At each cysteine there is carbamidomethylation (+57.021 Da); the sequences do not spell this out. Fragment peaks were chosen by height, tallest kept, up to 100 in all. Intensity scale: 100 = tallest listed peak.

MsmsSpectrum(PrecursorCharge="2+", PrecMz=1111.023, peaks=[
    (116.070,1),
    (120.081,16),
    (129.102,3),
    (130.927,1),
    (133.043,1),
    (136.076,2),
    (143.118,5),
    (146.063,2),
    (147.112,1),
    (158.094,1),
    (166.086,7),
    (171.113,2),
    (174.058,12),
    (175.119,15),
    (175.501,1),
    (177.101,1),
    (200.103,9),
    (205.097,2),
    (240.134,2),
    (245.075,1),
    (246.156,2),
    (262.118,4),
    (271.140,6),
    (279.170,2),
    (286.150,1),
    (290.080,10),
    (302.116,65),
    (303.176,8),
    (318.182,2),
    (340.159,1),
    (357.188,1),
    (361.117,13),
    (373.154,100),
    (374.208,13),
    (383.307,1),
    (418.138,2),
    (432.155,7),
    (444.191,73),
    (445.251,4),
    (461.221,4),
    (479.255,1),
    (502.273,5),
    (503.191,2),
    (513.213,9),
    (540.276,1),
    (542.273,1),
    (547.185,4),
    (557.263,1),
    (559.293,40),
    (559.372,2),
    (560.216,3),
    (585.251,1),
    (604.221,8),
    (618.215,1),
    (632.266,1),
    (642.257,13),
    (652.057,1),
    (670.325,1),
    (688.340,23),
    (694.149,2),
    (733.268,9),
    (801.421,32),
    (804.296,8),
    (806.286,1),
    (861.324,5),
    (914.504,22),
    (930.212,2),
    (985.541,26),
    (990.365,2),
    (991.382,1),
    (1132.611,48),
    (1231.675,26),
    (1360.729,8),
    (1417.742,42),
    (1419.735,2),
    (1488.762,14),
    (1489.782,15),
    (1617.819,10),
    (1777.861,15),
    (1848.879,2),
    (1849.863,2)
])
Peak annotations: 175.119 [y1], 246.156 [y2], 303.176 [y3], 445.251 [y5], 502.273 [y6], 559.293 [y7], 688.340 [y8], 801.421 [y9], 914.504 [y10], 985.541 [y11], 1132.611 [y12], 1231.675 [y13], 1360.729 [y14], 1417.742 [y15], 1617.819 [y17], 1777.861 [y18], 1848.879 [y19], 174.058 [b1], 302.116 [b2], 373.154 [b3], 444.191 [b4], 604.221 [b5], 733.268 [b6], 804.296 [b7], 861.324 [b8], 990.365 [b9], 158.094 [y1-NH3], 286.150 [y3-NH3], 357.188 [y4-NH3], 542.273 [y7-NH3], 670.325 [y8-H2O], 146.063 [a1], 200.103 [internal QA], 271.140 [internal QAA], 290.080 [internal CE], 318.182 [internal VFA], 361.117 [internal ACE], 418.138 [internal CEAG], 432.155 [internal AACE], 120.081 [imm(F)], 133.043 [imm(C(cam))]
Hits:
  (+42.01)-MQAACEAGEVFALLEGGAAGAR, probability 99%
Modifications: acetylation on the N-terminus; Molecular formula: C93H149N27O32S2; Calculated monoisotopic mass: 2220.0303 Da; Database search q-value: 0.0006; From protein: SFRICE_041171 (SFRICE_041171, A0A2H1W6S9); Residues: 1-22; Measured neutral mass: 2220.031 Da; Order not fixed by the main ion series: none

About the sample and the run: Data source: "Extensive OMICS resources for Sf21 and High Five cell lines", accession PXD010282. Species in the dataset: Spodoptera frugiperda and Trichoplusia ni. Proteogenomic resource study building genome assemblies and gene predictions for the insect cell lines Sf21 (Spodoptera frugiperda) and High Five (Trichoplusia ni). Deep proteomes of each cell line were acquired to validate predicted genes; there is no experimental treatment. Experimental condition: strain: Sf21; material: cells; extract: tryptic peptides, high pH reversed-phase prefractionated; method: MaxQuant Andromeda peak list, HCD FTMS. Protein cleavage by trypsin. The software merged each recognised isotope cluster into one peak at charge 1.